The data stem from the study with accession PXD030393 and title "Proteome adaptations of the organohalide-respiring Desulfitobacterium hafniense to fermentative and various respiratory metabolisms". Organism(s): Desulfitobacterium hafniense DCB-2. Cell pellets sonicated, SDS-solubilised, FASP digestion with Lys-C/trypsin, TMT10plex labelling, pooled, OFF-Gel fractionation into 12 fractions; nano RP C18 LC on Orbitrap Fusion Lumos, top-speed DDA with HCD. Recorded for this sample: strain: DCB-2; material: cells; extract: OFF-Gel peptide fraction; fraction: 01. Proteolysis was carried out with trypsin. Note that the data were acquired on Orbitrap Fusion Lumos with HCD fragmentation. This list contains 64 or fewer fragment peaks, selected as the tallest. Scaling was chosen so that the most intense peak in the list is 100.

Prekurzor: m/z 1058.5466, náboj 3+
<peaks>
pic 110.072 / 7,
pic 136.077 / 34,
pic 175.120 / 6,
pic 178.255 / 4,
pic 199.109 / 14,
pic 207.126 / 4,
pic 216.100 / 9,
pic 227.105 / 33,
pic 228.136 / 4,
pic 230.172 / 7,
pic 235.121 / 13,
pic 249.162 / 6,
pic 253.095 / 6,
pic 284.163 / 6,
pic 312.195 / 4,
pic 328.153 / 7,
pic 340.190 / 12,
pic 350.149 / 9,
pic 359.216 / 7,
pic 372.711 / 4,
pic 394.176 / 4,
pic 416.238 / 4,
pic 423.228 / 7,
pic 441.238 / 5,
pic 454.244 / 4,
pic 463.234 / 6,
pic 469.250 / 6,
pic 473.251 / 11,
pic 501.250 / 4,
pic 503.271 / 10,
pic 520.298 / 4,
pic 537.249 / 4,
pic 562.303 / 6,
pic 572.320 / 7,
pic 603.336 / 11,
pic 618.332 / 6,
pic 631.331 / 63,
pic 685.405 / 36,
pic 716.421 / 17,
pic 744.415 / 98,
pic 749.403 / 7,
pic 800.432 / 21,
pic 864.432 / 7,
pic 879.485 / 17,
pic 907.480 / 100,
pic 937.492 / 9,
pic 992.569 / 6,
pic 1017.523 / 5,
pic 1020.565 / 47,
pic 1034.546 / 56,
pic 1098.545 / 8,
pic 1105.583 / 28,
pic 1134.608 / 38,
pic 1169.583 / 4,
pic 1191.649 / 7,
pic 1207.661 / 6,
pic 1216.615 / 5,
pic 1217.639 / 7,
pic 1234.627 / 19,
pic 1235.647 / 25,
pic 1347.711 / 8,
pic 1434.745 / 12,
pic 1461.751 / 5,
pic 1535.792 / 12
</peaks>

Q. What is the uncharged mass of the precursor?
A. It comes to 3172.618 Da, via (m/z − 1.00728) × 3.

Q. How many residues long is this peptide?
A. Peptide length = 26 residues.

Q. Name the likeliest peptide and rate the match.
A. {"[+229.1629]-EGSQLYINTPEITSLEAPHDLVSQM[+15.9949]R": 0.99}

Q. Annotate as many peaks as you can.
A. 907.480 [b6]; 744.415 [b5]; 631.331 [b4]; 1034.546 [y9-CH4SO]; 1020.565 [b7]; 1134.608 [b8]; 685.405 [y6-CH4SO]; 136.077 [imm(Y)]; 227.105 [internal PE]; 1105.583 [y10-CH4SO]; 1235.647 [b9]; 800.432 [y7-CH4SO]; 1234.627 [y11-CH4SO]; 879.485 [a6]; 716.421 [a5]; 199.109 [internal TP]; 235.121 [internal PH]; 1535.792 [y14-CH4SO]; 1434.745 [y13-CH4SO]; 340.190 [internal PEI]; 603.336 [a4]; 473.251 [y4-CH4SO]; 503.271 [b3]; 216.100 [internal SQ]; 937.492 [y8-CH4SO]; 350.149 [internal PHD]; 1098.545 [y9]; 1347.711 [y12-CH4SO]; 1217.639 [b9-H2O]; 230.172 [tag ion]; 749.403 [y6]; 572.320 [y5-CH4SO]; 359.216 [b1]; 864.432 [y7]; 328.153 [internal TPE]; 110.072 [imm(H)]; 992.569 [a7]; 175.120 [y1]; 1207.661 [a9]; 253.095 [internal HD]; 469.250 [y8-CH4SO²⁺]; 562.303 [internal PHDLV]; 463.234 [internal PHDL]; 441.238 [internal TPEI]; 1461.751 [b11]; 228.136 [internal IN]; 207.126 [internal PH-CO]; 537.249 [y4]; 1169.583 [y10]; 416.238 [b2]; 501.250 [y8²⁺]

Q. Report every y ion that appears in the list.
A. y1, y4, y6, y7, y8, y9 and y10.

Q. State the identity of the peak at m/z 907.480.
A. m/z 907.480, ion b6, the first 6 residues (EGSQLY), charge 1+.